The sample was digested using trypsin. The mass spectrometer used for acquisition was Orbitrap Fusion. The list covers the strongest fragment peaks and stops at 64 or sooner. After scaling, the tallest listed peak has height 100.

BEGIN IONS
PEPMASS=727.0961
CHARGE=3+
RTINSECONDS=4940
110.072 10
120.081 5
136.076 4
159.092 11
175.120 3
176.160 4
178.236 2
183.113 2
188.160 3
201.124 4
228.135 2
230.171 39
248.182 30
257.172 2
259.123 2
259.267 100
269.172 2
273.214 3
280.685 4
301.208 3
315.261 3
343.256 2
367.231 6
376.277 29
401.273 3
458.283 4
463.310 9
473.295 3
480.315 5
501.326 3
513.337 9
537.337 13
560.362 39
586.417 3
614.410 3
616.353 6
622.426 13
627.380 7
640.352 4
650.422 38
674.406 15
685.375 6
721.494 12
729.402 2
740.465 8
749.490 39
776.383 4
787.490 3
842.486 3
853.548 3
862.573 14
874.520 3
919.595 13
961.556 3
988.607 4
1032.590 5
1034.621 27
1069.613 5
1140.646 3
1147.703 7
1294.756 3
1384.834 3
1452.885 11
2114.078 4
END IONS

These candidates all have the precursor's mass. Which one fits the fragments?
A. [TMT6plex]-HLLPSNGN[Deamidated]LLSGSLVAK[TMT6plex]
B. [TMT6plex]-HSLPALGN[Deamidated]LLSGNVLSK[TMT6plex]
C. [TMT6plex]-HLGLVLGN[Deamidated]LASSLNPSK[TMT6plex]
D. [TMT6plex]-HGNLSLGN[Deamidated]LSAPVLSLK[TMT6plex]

C, [TMT6plex]-HLGLVLGN[Deamidated]LASSLNPSK[TMT6plex]. Matches (b and y ions) = 3 for A, 3 for B, 19 for C and 2 for D.

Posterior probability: 99%
Fragment assignments: 376.277 (y1+), 463.310 (y2+), 560.362 (y3+), 280.685 (y3++), 674.406 (y4+), 787.490 (y5+), 874.520 (y6+), 961.556 (y7+), 1032.590 (y8+), 367.231 (b1+), 480.315 (b2+), 537.337 (b3+), 269.172 (b3++), 650.422 (b4+), 749.490 (b5+), 862.573 (b6+), 919.595 (b7+), 1034.621 (b8+), 1147.703 (b9+), 622.426 (a4+), 721.494 (a5+), 183.113 (SL-H2O internal), 201.124 (SL internal), 228.135 (LN internal), 110.072 (immonium H), 230.171 (whole tag)